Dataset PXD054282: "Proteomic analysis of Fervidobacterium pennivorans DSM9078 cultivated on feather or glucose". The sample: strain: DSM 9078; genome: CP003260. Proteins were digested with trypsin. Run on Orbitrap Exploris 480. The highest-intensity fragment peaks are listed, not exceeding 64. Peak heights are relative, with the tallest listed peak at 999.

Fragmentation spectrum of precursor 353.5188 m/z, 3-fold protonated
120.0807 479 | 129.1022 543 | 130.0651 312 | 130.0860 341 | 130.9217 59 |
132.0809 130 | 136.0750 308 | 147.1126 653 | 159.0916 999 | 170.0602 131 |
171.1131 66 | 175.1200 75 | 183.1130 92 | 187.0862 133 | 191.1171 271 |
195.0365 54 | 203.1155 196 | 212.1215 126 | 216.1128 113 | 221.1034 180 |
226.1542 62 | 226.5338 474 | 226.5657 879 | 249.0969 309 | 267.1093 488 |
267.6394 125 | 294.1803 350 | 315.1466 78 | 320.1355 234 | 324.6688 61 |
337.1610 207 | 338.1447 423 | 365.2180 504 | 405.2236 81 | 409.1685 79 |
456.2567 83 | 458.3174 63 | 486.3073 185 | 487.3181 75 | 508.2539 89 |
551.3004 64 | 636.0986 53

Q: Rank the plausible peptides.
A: EHAIGWAFK
Confidence: secure

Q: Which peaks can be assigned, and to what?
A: y1+ +K at 147.1126, y2+ +F at 294.1803, y3+ +A at 365.2180, y3++ at 183.1130, y4+ +W at 551.3004, b2+ +EH at 267.1093, b3+ +A at 338.1447, b5+ +IG at 508.2539, y1-H2O+ at 129.1022, y1-NH3+ at 130.0860, y4-NH3++ at 267.6394, b2-H2O+ at 249.0969, b3-H2O+ at 320.1355, internal-IG at 171.1131, internal-GWA at 315.1466, imm F at 120.0807, imm W at 159.0916

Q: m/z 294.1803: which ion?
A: For m/z 294.1803, the assignment is y2+: the last 2 residues (FK), charge 1+.